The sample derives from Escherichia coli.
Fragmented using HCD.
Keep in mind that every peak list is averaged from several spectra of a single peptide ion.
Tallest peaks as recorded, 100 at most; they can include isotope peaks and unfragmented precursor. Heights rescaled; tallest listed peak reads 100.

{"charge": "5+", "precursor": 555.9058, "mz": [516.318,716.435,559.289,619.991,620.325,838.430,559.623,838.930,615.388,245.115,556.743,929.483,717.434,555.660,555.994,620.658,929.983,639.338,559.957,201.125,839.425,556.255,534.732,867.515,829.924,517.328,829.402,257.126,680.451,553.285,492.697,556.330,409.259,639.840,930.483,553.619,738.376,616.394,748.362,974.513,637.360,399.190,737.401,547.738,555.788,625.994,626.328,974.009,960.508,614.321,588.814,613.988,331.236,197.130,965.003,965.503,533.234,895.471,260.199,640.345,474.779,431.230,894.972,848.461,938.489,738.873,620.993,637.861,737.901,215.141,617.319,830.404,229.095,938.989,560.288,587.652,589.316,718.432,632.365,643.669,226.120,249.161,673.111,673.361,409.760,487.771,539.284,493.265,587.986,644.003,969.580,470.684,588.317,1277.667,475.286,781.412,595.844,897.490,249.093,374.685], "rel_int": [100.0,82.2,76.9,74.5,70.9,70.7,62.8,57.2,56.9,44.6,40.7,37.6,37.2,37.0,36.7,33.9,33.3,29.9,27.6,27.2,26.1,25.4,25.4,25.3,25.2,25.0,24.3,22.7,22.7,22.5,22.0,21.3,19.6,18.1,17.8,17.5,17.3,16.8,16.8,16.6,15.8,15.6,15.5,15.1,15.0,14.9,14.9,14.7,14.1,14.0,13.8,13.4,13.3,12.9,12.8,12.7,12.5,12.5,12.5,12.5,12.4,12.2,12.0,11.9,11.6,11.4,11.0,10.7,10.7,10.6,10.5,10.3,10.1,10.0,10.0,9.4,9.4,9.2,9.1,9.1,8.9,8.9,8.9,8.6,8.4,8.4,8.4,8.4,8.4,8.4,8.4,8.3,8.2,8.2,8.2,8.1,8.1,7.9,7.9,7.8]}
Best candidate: TVKAPREEQHTPVSDISALTVGQALK
Confidence: secure
Theoretical neutral mass: 2774.4927 Da
Backbone bonds with an ion: 14 of 25
From protein: RNA chaperone ProQ (proQ, P45577)
Location: 168-193
Species: Escherichia coli
Matched peaks:
197.130 → int(PV)
201.125 → b2
215.141 → int(LT)
249.161 → b5++
257.126 → int(GQA)
260.199 → y2
331.236 → y3
399.190 → int(PVSD)
516.318 → y5
517.328 → y5 iso1
559.289 → b15+++
559.623 → b15+++ iso1
559.957 → b15+++ iso2
560.288 → b15+++ iso3
588.814 → b10++
589.316 → b10++ iso1
615.388 → y6
616.394 → y6 iso1
625.994 → b17+++
626.328 → b17+++ iso1
639.338 → b11++
639.840 → b11++ iso1
640.345 → b11++ iso2
716.435 → y7
717.434 → y7 iso1
718.432 → y7 iso2
737.401 → b13++
737.901 → b13++ iso1
829.924 → b15-NH3++
838.430 → b15++
838.930 → b15++ iso1
839.425 → b15++ iso2
894.972 → b16++
895.471 → b16++ iso1
929.483 → b17-H2O++
929.983 → b17-H2O++ iso1
930.483 → b17-H2O++ iso2
938.489 → b17++
938.989 → b17++ iso1
965.003 → b18-H2O++
965.503 → b18-H2O++ iso1
969.580 → y10-H2O
974.009 → b18++
974.513 → b18++ iso1
1277.667 → b11